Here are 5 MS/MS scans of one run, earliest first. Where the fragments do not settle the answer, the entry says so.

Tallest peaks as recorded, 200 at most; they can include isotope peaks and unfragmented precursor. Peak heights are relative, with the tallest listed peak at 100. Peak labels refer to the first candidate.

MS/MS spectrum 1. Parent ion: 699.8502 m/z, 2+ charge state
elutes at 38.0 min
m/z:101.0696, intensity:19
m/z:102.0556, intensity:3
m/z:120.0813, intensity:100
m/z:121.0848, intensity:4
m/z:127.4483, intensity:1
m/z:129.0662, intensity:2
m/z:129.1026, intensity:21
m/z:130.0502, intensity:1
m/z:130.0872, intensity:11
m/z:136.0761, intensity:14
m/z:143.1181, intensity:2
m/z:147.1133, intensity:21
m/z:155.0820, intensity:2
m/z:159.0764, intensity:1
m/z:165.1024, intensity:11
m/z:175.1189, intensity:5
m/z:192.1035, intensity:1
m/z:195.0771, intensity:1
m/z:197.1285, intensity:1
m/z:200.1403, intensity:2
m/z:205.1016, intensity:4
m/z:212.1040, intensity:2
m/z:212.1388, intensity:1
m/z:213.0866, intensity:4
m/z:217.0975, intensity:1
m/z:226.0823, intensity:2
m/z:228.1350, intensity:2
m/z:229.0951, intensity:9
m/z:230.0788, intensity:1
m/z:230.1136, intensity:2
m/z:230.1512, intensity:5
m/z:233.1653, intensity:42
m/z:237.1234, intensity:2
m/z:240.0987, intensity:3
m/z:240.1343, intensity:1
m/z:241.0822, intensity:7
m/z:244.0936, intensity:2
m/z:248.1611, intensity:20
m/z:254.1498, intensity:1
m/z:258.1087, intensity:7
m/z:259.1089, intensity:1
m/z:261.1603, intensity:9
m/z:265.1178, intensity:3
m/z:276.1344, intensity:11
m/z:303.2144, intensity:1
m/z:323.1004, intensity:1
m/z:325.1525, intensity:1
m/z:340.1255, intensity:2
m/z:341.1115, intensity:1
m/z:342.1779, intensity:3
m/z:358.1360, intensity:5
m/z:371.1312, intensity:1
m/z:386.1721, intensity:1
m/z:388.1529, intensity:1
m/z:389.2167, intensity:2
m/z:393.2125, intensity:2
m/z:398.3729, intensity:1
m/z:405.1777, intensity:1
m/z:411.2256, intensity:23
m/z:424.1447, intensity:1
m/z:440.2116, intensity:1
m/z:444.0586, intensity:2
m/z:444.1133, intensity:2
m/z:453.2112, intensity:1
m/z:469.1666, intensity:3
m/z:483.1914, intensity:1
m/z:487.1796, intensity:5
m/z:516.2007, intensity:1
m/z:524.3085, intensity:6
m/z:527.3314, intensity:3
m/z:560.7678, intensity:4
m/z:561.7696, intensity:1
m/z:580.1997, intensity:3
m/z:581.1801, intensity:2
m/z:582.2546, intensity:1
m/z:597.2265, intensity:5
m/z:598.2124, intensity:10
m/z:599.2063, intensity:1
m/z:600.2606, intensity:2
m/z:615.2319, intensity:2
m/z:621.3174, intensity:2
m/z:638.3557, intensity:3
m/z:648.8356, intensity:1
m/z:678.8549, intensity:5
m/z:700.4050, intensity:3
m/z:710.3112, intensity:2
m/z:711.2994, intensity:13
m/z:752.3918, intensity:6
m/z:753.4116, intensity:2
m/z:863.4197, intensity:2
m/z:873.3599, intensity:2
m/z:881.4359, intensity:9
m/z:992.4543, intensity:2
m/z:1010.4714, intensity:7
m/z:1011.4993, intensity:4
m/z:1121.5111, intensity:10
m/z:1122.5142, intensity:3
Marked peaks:
147.1133  y1 +K
248.1611  y2 +T
411.2256  y3 +Y
524.3085  y4 +I
638.3557  y5 +N
752.3918  y6 +N
881.4359  y7 +E
1010.4714  y8 +E
261.1603  b2 +IF
389.2167  b3 +Q
129.1026  y1-H2O
130.0872  y1-NH3
230.1512  y2-H2O
393.2125  y3-H2O
621.3174  y5-NH3
863.4197  y7-H2O
992.4543  y8-H2O
1121.5111  y9-NH3
560.7678  y9-H2O(2+)
233.1653  a2
200.1403  NI-CO internal
226.0823  EN-H2O internal
228.1350  NI internal
229.0951  NN internal
230.1136  QE-CO internal
237.1234  YT-CO internal
240.0987  QE-H2O internal
244.0936  EN internal
258.1087  QE internal
265.1178  YT internal
276.1344  FQ internal
340.1255  ENN-H2O internal
342.1779  NNI internal
358.1360  ENN internal
405.1777  FQE internal
487.1796  EENN internal
101.0696  Imm-Q
102.0556  Imm-E
120.0813  Imm-F
136.0761  Imm-Y
121.0848  Imm-F iso1
1122.5142  y9-NH3 iso1
Peptide: IFQEENNIYTK (0.99)

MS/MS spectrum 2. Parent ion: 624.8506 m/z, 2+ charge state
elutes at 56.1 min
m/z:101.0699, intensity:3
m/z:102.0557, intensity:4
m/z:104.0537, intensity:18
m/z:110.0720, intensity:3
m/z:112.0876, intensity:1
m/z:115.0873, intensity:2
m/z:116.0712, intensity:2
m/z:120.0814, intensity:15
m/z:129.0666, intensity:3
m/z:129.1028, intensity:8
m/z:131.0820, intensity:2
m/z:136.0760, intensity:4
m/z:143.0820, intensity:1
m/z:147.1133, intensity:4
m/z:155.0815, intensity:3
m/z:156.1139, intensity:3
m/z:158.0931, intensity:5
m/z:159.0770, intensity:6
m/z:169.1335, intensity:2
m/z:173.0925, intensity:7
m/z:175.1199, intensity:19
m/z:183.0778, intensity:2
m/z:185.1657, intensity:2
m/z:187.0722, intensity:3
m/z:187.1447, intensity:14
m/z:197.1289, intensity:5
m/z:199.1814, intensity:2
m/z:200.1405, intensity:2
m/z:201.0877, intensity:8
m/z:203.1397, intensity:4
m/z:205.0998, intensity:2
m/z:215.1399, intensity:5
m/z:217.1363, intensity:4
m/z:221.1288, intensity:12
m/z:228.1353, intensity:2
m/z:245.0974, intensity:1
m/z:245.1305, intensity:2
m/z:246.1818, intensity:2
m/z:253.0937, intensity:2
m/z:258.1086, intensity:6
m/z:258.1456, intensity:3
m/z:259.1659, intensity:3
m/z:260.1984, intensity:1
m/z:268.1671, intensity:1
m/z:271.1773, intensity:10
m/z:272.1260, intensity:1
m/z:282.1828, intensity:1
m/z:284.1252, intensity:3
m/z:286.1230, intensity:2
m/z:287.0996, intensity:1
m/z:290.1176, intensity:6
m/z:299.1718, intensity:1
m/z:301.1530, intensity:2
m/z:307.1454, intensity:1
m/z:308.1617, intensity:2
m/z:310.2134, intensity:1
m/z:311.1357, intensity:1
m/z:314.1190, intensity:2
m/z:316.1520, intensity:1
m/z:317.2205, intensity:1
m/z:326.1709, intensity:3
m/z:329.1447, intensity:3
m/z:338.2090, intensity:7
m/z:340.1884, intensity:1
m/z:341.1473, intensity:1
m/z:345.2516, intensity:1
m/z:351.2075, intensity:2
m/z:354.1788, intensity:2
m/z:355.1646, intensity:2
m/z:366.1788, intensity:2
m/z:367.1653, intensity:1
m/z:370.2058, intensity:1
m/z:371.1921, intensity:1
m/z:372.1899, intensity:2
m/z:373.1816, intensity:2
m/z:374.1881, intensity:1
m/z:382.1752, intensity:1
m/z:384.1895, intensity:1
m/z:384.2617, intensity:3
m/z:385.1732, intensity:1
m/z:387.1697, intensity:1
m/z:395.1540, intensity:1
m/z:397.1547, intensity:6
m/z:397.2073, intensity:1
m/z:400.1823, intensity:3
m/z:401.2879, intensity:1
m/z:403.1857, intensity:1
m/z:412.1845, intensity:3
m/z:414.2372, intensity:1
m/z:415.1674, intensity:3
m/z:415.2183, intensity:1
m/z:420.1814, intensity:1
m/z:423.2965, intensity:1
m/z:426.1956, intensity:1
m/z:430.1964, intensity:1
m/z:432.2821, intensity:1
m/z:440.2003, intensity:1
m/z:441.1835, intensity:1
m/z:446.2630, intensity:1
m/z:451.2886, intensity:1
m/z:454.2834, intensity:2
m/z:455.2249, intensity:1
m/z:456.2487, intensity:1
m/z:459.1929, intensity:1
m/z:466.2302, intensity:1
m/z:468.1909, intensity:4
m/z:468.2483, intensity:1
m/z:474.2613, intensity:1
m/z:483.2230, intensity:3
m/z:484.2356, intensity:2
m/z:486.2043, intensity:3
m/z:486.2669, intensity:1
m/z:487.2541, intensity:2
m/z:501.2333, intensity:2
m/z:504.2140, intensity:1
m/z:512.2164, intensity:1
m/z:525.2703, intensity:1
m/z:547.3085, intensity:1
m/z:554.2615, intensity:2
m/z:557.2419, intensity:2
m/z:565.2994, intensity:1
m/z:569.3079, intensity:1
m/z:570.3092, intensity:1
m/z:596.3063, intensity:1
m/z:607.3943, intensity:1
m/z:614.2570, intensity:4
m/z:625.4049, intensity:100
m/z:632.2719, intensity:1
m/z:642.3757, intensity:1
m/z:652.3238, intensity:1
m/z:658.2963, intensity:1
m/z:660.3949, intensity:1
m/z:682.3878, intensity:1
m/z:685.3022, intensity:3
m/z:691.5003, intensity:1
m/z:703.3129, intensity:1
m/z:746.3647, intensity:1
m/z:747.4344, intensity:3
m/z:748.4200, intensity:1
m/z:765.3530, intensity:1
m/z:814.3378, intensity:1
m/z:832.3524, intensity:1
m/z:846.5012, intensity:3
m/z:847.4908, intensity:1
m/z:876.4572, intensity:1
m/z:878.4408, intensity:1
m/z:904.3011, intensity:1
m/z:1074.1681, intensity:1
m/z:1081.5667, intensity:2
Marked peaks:
147.1133  y1 +K
246.1818  y2 +V
345.2516  y3 +V
432.2821  y4 +S
547.3085  y5 +D
660.3949  y6 +L
747.4344  y7 +S
846.5012  y8 +V
159.0770  b2 +TG
290.1176  b3 +M
129.1028  y1-H2O
131.0820  a2
104.0537  Imm-M
Peptide: TGMIVSLDSVVK (0.90)
Another precursor seems to contribute: EAMTAAGAEITIA, charge 2, m/z 624.81; its peaks: b2 201.0877, y2 203.1397, b5 504.2140, b7 632.2719, b8 703.3129, b9 832.3524

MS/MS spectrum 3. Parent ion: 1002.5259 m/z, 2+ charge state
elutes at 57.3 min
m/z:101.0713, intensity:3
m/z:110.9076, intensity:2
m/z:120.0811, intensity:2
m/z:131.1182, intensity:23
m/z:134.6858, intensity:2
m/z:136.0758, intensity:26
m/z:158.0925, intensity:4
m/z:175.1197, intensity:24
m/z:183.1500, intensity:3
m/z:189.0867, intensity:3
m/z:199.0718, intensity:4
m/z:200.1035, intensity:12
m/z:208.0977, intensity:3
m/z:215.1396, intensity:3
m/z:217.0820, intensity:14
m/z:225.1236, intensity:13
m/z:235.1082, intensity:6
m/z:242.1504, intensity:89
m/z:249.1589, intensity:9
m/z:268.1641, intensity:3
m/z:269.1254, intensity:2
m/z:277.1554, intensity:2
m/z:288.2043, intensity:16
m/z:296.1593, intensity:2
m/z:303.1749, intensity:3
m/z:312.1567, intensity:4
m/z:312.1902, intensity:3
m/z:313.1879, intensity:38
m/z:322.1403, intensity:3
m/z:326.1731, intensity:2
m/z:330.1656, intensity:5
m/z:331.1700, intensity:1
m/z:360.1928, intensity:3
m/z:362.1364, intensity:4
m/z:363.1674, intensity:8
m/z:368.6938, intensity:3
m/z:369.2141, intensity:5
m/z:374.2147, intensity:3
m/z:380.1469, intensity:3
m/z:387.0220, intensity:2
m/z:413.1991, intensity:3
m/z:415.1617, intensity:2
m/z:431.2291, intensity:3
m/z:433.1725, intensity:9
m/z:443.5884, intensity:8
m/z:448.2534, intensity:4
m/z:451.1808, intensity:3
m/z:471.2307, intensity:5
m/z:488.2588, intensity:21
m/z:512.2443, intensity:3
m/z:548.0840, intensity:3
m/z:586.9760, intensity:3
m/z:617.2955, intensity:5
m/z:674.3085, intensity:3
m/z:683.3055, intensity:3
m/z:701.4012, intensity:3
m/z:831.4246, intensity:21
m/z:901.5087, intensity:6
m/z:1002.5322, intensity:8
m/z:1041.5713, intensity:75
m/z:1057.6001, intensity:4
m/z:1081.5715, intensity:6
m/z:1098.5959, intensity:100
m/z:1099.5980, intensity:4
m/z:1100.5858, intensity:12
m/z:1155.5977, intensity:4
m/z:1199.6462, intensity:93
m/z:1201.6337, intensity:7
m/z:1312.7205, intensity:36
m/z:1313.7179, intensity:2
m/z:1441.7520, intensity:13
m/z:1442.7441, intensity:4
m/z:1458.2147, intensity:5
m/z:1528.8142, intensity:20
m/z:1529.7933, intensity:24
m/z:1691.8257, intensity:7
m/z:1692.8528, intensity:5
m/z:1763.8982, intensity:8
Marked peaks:
175.1197  y1 +R
303.1749  y2 +Q
374.2147  y3 +A
488.2588  y4 +N
617.2955  y5 +E
831.4246  y7 +TL
1041.5713  y9 +PI
1098.5959  y10 +G
1199.6462  y11 +T
1312.7205  y12 +L
1441.7520  y13 +E
1528.8142  y14 +S
242.1504  b2 +LQ
313.1879  b3 +A
158.0925  y1-NH3
471.2307  y4-NH3
1081.5715  y10-NH3
225.1236  b2-NH3
296.1593  b3-NH3
674.3085  b6-H2O
1155.5977  b11-H2O
1002.5322  p(2+)
189.0867  SE-CO internal
199.0718  SE-H2O internal
200.1035  QA internal
215.1396  LT internal
217.0820  SE internal
235.1082  AY internal
268.1641  GPI internal
312.1567  SEL-H2O internal
312.1902  PIT internal
322.1403  AYS internal
330.1656  SEL internal
362.1364  YSE-H2O internal
363.1674  QAY internal
369.2141  LTGP internal
380.1469  YSE internal
451.1808  AYSE internal
101.0713  Imm-Q
136.0758  Imm-Y
331.1700  SEL internal iso1
1099.5980  y10 iso1
1313.7179  y12 iso1
1442.7441  y13 iso1
Peptide: LQAYSELTGPITLENAQR (0.99)

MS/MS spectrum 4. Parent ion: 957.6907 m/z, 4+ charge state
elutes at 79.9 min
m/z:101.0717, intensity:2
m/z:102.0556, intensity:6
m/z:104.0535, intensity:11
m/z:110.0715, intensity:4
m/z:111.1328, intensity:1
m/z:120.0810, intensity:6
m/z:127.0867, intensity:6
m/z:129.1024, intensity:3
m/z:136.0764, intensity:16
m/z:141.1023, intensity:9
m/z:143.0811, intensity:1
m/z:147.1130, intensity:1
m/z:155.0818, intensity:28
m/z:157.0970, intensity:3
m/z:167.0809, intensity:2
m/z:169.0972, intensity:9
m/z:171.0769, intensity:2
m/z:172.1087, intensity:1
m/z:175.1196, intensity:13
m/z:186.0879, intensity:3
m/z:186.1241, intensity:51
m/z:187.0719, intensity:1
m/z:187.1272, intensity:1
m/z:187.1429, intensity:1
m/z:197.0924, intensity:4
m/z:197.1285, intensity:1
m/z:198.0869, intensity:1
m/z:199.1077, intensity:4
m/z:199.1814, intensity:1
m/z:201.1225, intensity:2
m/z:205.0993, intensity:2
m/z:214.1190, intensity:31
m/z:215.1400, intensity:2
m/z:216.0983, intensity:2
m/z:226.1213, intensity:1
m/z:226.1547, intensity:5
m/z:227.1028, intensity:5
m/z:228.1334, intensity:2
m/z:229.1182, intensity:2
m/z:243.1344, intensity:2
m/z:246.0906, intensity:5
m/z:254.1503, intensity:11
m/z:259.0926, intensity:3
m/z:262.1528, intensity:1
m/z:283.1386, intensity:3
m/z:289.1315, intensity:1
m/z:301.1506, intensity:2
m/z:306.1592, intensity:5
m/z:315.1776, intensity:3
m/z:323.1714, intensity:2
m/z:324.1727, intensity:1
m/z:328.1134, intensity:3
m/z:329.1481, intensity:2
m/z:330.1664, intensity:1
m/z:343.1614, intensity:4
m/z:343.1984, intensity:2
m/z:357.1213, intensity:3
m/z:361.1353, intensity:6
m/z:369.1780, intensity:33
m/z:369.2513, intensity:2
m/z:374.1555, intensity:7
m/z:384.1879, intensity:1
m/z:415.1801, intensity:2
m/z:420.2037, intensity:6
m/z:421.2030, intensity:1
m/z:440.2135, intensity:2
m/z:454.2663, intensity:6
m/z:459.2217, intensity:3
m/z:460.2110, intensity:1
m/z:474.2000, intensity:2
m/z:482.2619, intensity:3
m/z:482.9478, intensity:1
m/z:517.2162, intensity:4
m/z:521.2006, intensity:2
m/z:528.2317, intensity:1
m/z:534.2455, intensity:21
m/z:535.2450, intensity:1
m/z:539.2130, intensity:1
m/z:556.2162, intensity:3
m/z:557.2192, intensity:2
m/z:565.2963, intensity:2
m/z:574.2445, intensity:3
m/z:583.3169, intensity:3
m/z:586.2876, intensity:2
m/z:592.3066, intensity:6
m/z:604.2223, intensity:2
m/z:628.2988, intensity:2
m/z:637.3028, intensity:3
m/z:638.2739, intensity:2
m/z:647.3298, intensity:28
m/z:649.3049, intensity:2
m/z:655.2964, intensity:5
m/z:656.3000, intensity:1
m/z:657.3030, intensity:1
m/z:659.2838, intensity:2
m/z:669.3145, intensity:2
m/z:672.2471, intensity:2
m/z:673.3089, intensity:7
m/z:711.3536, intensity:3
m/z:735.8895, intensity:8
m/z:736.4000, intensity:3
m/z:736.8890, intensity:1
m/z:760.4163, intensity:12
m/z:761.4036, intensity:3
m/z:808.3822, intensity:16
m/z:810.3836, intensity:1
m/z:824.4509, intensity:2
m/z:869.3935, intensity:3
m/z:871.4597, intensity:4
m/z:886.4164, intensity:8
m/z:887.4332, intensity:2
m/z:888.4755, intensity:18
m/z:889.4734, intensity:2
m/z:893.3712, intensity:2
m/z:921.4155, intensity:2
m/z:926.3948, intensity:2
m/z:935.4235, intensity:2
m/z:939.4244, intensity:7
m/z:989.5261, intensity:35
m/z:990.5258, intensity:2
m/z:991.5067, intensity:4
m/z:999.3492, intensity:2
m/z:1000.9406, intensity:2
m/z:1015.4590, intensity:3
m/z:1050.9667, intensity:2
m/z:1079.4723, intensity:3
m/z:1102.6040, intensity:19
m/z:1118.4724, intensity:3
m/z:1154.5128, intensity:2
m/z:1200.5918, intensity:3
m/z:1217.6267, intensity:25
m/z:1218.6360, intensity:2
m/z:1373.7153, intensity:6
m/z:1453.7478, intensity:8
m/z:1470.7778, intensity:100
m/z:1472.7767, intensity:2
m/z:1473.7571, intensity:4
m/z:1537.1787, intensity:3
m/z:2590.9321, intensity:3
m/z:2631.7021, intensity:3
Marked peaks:
175.1196  y1 +R
262.1528  y2 +S
592.3066  y6
808.3822  y8 +SE
939.4244  y9 +M
1154.5128  y11 +NT
556.2162  b5
172.1087  y3-H2O(2+)
921.4155  y9-H2O
534.2455  b10-H2O(2+)
205.0993  a2
102.0556  Imm-E
104.0535  Imm-M
110.0715  Imm-H
136.0764  Imm-Y
557.2192  b5 iso1
Peptide: TMADHLSTLDNYSPNHAMVGYILENTMSESGSVSR (0.60) or anything else (0.40)

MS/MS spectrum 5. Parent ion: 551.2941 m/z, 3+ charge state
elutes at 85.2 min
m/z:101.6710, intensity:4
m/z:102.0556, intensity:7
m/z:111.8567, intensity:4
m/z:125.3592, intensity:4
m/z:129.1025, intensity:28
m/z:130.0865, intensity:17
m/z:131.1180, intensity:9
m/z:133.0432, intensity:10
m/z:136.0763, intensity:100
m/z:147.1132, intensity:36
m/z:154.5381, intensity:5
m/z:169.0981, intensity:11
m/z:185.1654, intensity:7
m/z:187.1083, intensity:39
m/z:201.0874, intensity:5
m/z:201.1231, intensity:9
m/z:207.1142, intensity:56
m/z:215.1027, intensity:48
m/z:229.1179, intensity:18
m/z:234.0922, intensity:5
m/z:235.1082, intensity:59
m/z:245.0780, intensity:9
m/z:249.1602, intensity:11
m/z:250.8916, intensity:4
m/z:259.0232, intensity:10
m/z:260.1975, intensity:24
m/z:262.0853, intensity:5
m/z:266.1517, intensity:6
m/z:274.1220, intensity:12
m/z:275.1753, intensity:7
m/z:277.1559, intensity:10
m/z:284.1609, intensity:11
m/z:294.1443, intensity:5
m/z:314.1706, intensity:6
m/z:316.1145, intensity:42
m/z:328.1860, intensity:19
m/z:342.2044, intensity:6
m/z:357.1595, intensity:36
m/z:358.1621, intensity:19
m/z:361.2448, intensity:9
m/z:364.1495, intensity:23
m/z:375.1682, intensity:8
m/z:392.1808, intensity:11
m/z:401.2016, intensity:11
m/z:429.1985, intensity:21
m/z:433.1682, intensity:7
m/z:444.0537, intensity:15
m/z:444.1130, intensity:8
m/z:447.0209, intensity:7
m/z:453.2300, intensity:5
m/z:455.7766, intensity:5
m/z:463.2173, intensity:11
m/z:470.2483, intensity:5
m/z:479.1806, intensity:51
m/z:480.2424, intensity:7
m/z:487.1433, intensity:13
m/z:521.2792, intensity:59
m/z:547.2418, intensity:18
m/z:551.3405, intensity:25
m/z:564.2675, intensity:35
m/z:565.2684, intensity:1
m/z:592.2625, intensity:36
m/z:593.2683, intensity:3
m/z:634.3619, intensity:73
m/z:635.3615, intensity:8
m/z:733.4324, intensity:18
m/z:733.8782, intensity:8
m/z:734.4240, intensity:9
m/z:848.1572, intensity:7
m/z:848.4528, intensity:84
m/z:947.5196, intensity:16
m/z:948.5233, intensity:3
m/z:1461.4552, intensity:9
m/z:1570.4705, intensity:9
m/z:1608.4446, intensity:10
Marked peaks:
147.1132  y1 +K
260.1975  y2 +I
361.2448  y3 +T
521.2792  y4 +C[Carbamidomethyl]
634.3619  y5 +L
733.4324  y6 +V
848.4528  y7 +D
947.5196  y8 +V
235.1082  b2 +YA
364.1495  b3 +E
479.1806  b4 +D
592.2625  b5 +L
129.1025  y1-H2O
130.0865  y1-NH3
207.1142  a2
564.2675  a5
187.1083  VD-CO internal
201.0874  AE internal
201.1231  DL-CO internal
215.1027  VD internal
229.1179  DL internal
234.0922  C[Carbamidomethyl]T-CO internal
245.0780  ED internal
262.0853  C[Carbamidomethyl]T internal
274.1220  LC[Carbamidomethyl] internal
314.1706  VDV internal
316.1145  AED internal
328.1860  IVD internal
342.2044  DLI internal
357.1595  LC[Carbamidomethyl]T-H2O internal
358.1621  EDL internal
375.1682  LC[Carbamidomethyl]T internal
429.1985  AEDL internal
102.0556  Imm-E
133.0432  Imm-C(cam)
136.0763  Imm-Y
565.2684  a5 iso1
593.2683  b5 iso1
635.3615  y5 iso1
948.5233  y8 iso1
Peptide: YAEDLIVDVLC[Carbamidomethyl]TIK (0.99)

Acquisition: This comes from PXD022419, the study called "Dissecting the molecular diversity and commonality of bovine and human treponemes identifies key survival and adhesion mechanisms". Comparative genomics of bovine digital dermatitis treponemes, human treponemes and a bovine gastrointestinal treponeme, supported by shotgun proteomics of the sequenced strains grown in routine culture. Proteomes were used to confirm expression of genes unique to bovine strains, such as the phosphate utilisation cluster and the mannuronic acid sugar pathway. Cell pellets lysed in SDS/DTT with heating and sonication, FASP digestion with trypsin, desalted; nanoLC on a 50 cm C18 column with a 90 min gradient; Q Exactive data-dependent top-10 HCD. Recorded for this sample: material: cell pellet. Digestion enzyme: trypsin. The spectra were recorded on Q Exactive.